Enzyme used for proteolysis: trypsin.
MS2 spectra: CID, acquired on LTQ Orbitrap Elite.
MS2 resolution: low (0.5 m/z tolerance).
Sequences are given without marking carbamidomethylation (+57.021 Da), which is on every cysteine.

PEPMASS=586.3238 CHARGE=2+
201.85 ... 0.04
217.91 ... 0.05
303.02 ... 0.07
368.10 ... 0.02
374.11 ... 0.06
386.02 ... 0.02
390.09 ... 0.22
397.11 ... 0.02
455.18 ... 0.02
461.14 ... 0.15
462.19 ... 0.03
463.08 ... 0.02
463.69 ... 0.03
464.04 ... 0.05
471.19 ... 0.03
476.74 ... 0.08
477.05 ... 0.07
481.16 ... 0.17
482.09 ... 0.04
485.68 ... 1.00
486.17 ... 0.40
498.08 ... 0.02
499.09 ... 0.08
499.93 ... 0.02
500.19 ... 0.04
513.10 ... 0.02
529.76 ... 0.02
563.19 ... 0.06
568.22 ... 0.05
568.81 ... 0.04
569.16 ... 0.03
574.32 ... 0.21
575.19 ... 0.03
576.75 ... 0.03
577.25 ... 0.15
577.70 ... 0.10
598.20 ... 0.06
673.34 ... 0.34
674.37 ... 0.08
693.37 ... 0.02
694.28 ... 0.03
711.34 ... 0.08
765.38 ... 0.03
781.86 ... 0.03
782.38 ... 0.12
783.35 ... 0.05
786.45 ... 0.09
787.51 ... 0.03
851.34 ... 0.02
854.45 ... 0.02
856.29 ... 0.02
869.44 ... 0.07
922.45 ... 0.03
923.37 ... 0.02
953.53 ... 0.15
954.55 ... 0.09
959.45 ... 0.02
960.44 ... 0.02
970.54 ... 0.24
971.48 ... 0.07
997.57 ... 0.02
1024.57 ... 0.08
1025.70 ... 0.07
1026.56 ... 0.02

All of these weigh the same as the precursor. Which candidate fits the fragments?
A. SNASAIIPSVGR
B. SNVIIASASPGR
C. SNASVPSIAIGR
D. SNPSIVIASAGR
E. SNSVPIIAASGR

Selected: D, SNPSIVIASAGR. A count of matched b and y ions gives 4 for A, 6 for B, 5 for C, 16 for D and 10 for E.

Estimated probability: 0.99
Identified fragments:
- b4-H2O, 368.10
- b4, 386.02
- y4, 390.09
- y5, 461.14
- y5+i, 462.19
- a5, 471.19
- b5-H2O, 481.16
- y10(2+), 485.68
- y6, 574.32
- y6+i, 575.19
- precursor-H2O(2+), 577.25
- b6, 598.20
- y7, 673.34
- y7+i, 674.37
- b7-H2O, 693.37
- b7-NH3, 694.28
- b7, 711.34
- b8-NH3, 765.38
- b8, 782.38
- b8+i, 783.35
- y8, 786.45
- y8+i, 787.51
- b9-H2O, 851.34
- b9, 869.44
- b10-H2O, 922.45
- y10-NH3, 953.53
- y10-NH3+i, 954.55
- y10, 970.54
- y10+i, 971.48
- b11, 997.57